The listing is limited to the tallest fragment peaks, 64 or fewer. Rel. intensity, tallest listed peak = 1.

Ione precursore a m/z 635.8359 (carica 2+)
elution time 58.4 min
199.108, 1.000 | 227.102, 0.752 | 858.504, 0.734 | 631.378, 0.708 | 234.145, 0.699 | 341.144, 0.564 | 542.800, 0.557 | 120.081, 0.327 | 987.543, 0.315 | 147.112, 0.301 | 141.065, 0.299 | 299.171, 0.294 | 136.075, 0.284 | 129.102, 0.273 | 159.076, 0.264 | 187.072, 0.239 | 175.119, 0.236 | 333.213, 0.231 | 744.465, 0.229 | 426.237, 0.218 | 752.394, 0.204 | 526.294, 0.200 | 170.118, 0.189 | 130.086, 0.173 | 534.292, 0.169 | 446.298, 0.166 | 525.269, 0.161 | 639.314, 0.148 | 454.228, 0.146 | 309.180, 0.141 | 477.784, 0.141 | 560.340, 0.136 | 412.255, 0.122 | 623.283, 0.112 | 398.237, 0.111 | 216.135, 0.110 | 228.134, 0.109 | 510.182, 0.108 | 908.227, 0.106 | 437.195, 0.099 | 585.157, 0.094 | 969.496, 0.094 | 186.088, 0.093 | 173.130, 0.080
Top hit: ADPENLANLVSK (0.99)
Modifications: none
Elemental formula: C54H91N15O20
Share of listed intensity explained: 76%
Cleavages seen: 10 of 11
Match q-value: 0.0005
Protein match: Myosin (PTSG_02918, F2U3Q4)
Residues: 737-748
Organism: Salpingoeca rosetta
Order not fixed by the main ion series: A1-D2
Assignments: 147.11: y1 | 234.15: y2 | 333.21: y3 | 446.30: y4 | 560.34: y5 | 631.38: y6 | 744.47: y7 | 858.50: y8 | 987.54: y9 | 542.80: y10(2+) | 187.07: b2 | 129.10: y1-H2O | 130.09: y1-NH3 | 216.14: y2-H2O | 534.29: y10-NH3(2+) | 510.18: b5-NH3 | 159.08: a2 | 186.09: int AN | 199.11: int PE-CO | 227.10: int PE | 228.13: int NL | 299.17: int NLA | 341.14: int PEN | 398.24: int ANLV | 412.26: int LANL | 454.23: int PENL | 525.27: int PENLA | 639.31: int PENLAN

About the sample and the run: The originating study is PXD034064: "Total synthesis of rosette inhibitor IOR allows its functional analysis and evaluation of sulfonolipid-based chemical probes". The proteins were cleaved with trypsin.